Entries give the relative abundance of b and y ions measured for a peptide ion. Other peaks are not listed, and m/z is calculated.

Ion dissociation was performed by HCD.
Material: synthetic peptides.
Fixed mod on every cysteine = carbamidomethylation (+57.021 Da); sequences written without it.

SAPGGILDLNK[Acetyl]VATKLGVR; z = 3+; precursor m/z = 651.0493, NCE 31
• 159.076/8 <b2>
• 175.119/5 <y1>
• 331.209/11 <y3>
• 372.740/3 <y7^2+>
• 444.293/11 <y4>
• 564.348/16 <y10^2+>
• 572.388/11 <y5>
• 620.890/27 <y11^2+>
• 673.436/19 <y6>
• 678.404/43 <y12^2+>
• 734.946/100 <y13^2+>
• 744.473/46 <y7>
• 791.488/14 <y14^2+>
• 819.999/49 <y15^2+>
• 843.541/27 <y8>
• 848.509/100 <y16^2+>
• 897.036/59 <y17^2+>
• 1013.647/11 <y9>
• 1127.690/11 <y10>
• 1355.801/8 <y12>

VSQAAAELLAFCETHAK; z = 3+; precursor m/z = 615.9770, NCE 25
• 147.113/8 <y1>
• 187.108/34 <b2>
• 218.150/6 <y2>
• 315.166/12 <b3>
• 355.209/6 <y3>
• 373.169/2 <y6^2+>
• 386.203/8 <b4>
• 446.703/12 <y7^2+>
• 456.257/12 <y4>
• 457.241/2 <b5>
• 482.221/9 <y8^2+>
• 528.278/3 <b6>
• 538.763/10 <y9^2+>
• 585.299/9 <y5>
• 595.305/15 <y10^2+>
• 657.320/5 <b7>
• 659.827/16 <y11^2+>
• 695.345/31 <y12^2+>
• 730.864/54 <y13^2+>
• 745.330/26 <y6>
• 766.382/100 <y14^2+>
• 770.404/9 <b8>
• 814.891/9 <b15^2+>
• 830.412/78 <y15^2+>
• 873.928/89 <y16^2+>
• 883.488/4 <b9>
• 892.398/43 <y7>
• 963.435/59 <y8>
• 1076.519/29 <y9>
• 1189.603/10 <y10>
• 1318.646/8 <y11>
• 1389.683/3 <y12>
• 1390.667/4 <b13>
• 1460.720/2 <y13>

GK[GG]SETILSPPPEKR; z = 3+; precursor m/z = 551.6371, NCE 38
• 175.119/14 <y1>
• 265.158/4 <y4^2+>
• 300.167/9 <b2>
• 303.214/25 <y2>
• 309.148/2 <b5^2+>
• 313.685/38 <y5^2+>
• 362.211/38 <y6^2+>
• 387.199/5 <b3>
• 405.727/4 <y7^2+>
• 432.257/3 <y3>
• 516.241/4 <b4>
• 529.309/43 <y4>
• 617.289/16 <b5>
• 626.362/93 <y5>
• 723.415/100 <y6>
• 730.373/27 <b6>
• 810.447/59 <y7>
• 843.457/4 <b7>
• 923.531/18 <y8>
• 930.489/3 <b8>

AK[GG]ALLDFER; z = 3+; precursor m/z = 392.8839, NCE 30
• 175.119/30 <y1>
• 226.119/6 <y3^2+>
• 304.162/24 <y2>
• 314.182/15 <b2>
• 385.219/28 <b3>
• 437.245/8 <b7^2+>
• 451.230/65 <y3>
• 498.303/40 <b4>
• 566.257/100 <y4>
• 611.388/4 <b5>
• 679.341/41 <y5>
• 792.425/4 <y6>
• 863.462/4 <y7>

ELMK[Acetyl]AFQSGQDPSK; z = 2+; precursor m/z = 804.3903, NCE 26
• 147.113/3 <y1>
• 234.145/3 <y2>
• 243.134/23 <b2>
• 331.198/41 <y3>
• 374.174/5 <b3>
• 446.225/15 <y4>
• 544.280/12 <b4>
• 574.283/3 <y5>
• 615.317/13 <b5>
• 617.807/18 <y11^2+>
• 631.305/23 <y6>
• 683.327/26 <y12^2+>
• 718.337/44 <y7>
• 762.385/6 <b6>
• 846.395/26 <y8>
• 890.444/4 <b7>
• 977.476/3 <b8>
• 993.464/76 <y9>
• 1064.501/100 <y10>
• 1162.556/2 <b10>
• 1234.606/29 <y11>
• 1277.583/3 <b11>
• 1365.647/13 <y12>

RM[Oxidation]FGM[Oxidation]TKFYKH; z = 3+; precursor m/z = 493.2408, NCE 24
• 156.077/100 <y1>
• 284.172/2 <y2>
• 297.655/2 <y4^2+>
• 328.138/1 <b5^2+>
• 361.703/2 <y5^2+>
• 412.227/2 <y6^2+>
• 442.710/1 <b7^2+>
• 447.235/2 <y3>
• 508.234/3 <b4>
• 516.244/7 <b8^2+>
• 594.303/9 <y4>
• 597.775/10 <b9^2+>
• 655.269/3 <b5>
• 661.823/86 <b10^2+>
• 722.398/1 <y5>
• 756.317/4 <b6>
• 884.412/2 <b7>
• 1031.480/2 <b8>

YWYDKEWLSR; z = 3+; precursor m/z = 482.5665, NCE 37
• 175.119/26 <y1>
• 262.151/30 <y2>
• 350.150/12 <b2>
• 375.235/40 <y3>
• 409.730/23 <y6^2+>
• 467.243/11 <y7^2+>
• 536.232/13 <b7^2+>
• 548.775/13 <y8^2+>
• 561.314/100 <y4>
• 641.814/3 <y9^2+>
• 690.357/92 <y5>
• 818.452/45 <y6>
• 933.479/48 <y7>
• 1096.542/13 <y8>

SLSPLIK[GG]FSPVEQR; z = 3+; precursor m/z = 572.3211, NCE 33
• 175.119/7 <y1>
• 201.123/53 <b2>
• 288.155/16 <b3>
• 303.178/23 <y2>
• 314.674/27 <y5^2+>
• 358.190/5 <y6^2+>
• 385.208/2 <b4>
• 432.220/23 <y3>
• 498.292/4 <b5>
• 531.289/17 <y4>
• 552.793/10 <y8^2+>
• 609.336/13 <y9^2+>
• 628.341/100 <y5>
• 665.878/4 <y10^2+>
• 714.404/31 <y11^2+>
• 715.373/58 <y6>
• 757.920/11 <y12^2+>
• 853.514/2 <b7>
• 862.442/60 <y7>
• 1104.580/32 <y8>
• 1217.664/12 <y9>
• 1330.748/4 <y10>

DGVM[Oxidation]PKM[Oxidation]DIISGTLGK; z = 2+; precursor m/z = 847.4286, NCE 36
• 147.113/28 <y1>
• 173.056/9 <b2>
• 204.134/100 <y2>
• 272.124/93 <b3>
• 317.218/41 <y3>
• 418.266/12 <y4>
• 419.159/30 <b4>
• 453.688/4 <b8^2+>
• 475.287/20 <y5>
• 562.320/50 <y6>
• 638.352/22 <y12^2+>
• 675.404/19 <y7>
• 788.488/15 <y8>
• 903.515/11 <y9>
• 906.370/9 <b8>
• 1019.454/17 <b9>
• 1050.550/14 <y10>
• 1132.538/4 <b10>
• 1275.698/15 <y12>

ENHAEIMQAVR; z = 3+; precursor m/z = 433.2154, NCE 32
• 175.119/39 <y1>
• 274.187/17 <y2>
• 291.119/1 <b5^2+>
• 302.665/1 <y5^2+>
• 345.224/63 <y3>
• 381.152/20 <b3>
• 452.189/24 <b4>
• 473.283/100 <y4>
• 581.231/69 <b5>
• 604.324/34 <y5>
• 694.315/31 <b6>
• 717.408/2 <y6>
• 825.356/3 <b7>

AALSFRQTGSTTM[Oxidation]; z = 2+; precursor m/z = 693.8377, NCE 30
• 143.081/15 <b2>
• 166.053/97 <y1>
• 256.166/14 <b3>
• 267.101/100 <y2>
• 343.198/12 <b4>
• 368.149/14 <y3>
• 512.202/7 <y5>
• 613.250/6 <y6>
• 646.367/8 <b6>
• 774.426/11 <b7>
• 875.473/27 <b8>
• 897.409/14 <y8>
• 932.495/33 <b9>
• 1019.527/35 <b10>
• 1044.478/17 <y9>
• 1120.575/40 <b11>
• 1131.510/37 <y10>
• 1221.622/34 <b12>
• 1244.594/10 <y11>